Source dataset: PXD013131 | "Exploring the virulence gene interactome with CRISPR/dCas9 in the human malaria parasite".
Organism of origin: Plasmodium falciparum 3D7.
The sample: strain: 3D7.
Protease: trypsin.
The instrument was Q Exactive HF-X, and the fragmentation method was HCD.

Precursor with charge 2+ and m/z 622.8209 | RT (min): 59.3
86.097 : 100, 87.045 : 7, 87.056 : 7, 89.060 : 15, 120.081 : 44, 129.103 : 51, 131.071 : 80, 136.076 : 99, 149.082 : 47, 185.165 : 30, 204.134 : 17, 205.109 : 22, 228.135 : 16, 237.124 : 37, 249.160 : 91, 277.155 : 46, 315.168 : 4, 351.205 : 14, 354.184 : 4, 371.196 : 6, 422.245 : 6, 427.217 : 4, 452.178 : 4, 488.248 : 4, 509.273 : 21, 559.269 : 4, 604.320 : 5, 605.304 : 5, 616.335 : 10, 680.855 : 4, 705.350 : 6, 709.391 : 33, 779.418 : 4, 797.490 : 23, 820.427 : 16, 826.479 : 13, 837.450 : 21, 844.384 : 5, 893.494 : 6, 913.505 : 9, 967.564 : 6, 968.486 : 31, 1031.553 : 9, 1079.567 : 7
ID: LYMQSISAFGK
Probability correct: 99%
PTMs: none
Elemental formula: C57H89N13O16S
Calculated mass: 1243.6271 Da
Matched intensity: 59%
Bonds covered: 7 of 10
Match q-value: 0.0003
Protein: Rab GDP dissociation inhibitor (PF3D7_1242800, Q8I501)
Protein positions: 219-229
Protein's organism: Plasmodium falciparum
Precursor neutral mass: 1243.627 Da
Peak annotations: 86.097 is Imm-L/I; 120.081 is Imm-F; 129.103 is y1-H2O+; 136.076 is Imm-Y; 204.134 is y2+; 249.160 is a2+; 277.155 is b2+; 351.205 is y3+; 422.245 is y4+; 509.273 is y5+; 709.391 is y7+; 820.427 is y8-NH3+; 837.450 is y8+; 968.486 is y9+